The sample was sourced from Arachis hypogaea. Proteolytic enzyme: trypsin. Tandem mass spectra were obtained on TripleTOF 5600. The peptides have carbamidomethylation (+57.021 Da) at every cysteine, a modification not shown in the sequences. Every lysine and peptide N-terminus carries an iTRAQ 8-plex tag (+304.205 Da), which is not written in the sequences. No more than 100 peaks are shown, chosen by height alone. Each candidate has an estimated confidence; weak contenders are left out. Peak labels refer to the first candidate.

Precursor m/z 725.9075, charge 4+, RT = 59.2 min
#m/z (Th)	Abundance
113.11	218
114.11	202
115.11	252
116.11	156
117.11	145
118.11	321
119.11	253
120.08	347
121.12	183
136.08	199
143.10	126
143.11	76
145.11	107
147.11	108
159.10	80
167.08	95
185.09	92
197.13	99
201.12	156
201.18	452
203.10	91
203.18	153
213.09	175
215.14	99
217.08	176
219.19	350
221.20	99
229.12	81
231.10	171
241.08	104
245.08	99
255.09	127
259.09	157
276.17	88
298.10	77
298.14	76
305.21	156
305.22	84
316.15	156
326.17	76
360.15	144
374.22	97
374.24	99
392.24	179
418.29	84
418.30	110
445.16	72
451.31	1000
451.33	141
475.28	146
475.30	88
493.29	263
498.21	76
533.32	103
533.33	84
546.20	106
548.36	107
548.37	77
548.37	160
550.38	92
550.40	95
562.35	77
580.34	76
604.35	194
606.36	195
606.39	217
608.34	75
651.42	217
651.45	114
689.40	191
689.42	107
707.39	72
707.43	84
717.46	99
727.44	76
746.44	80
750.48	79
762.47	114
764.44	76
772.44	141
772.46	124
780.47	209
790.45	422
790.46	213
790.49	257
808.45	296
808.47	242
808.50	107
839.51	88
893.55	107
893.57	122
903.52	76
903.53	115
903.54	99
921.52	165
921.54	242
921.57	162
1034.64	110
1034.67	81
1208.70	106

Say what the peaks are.
451.31: y1; 550.38: y2; 651.42: y3; 780.47: y4; 893.57: y5; 1208.70: y8; 392.24: b1; 493.29: b2; 606.39: b3; 707.43: b4; 808.47: b5; 921.54: b6; 1034.64: b7; 762.47: y4-H2O; 475.28: b2-H2O; 689.42: b4-H2O; 790.46: b5-H2O; 903.54: b6-H2O; 316.15: internal DIS; 445.16: internal EEAD; 113.11: reporter ion; 114.11: reporter ion; 115.11: reporter ion; 116.11: reporter ion; 117.11: reporter ion; 118.11: reporter ion; 119.11: reporter ion; 121.12: reporter ion

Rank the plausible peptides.
STLTTLITEEADISEVIETVK
Posterior probability: 0.99

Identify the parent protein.
W2 domain-containing protein (Ahy_A09g043915, A0A445BJG7), residues 258 to 278.

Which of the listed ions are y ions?
y1, y2, y3, y4, y5 and y8.

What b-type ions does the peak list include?
b1, b2, b3, b4, b5, b6 and b7.